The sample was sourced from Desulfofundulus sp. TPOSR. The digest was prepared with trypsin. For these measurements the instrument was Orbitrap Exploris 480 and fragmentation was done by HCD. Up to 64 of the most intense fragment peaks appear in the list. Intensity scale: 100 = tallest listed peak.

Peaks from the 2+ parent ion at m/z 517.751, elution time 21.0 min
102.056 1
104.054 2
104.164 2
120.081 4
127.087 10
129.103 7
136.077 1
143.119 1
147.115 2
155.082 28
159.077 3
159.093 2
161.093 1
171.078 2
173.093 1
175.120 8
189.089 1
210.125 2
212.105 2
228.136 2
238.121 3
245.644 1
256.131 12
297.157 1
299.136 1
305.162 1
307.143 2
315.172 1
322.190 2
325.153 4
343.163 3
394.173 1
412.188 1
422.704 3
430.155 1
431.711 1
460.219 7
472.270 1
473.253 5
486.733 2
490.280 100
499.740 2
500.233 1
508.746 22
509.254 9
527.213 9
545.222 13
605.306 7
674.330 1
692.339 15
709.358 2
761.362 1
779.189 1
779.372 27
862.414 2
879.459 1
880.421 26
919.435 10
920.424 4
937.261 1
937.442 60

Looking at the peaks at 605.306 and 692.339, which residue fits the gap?
Measured gap 87.033 versus residue mass 87.032: a match to serine (S).

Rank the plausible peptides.
PGTSSDPAFR
Reliability: secure
Not ruled out: nothing close

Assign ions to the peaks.
120.081  imm(F)
127.087  a2
155.082  b2
159.077  int(GT)
161.093  int(TS-CO)
171.078  int(TS-H2O)
175.120  y1
189.089  int(TS)
228.136  a3
238.121  b3-H2O
256.131  b3
305.162  y2-NH3
322.190  y2
325.153  b4-H2O
343.163  b4
412.188  b5-H2O
431.711  y8-H2O 2+
460.219  y9-H2O 2+
472.270  y4-H2O
473.253  y4-NH3
490.280  y4
508.746  precursor-H2O 2+
527.213  b6-H2O
545.222  b6
605.306  y5
674.330  y6-H2O
692.339  y6
761.362  y7-H2O
779.372  y7
862.414  y8-H2O
880.421  y8
919.435  y9-H2O
920.424  y9-NH3
937.442  y9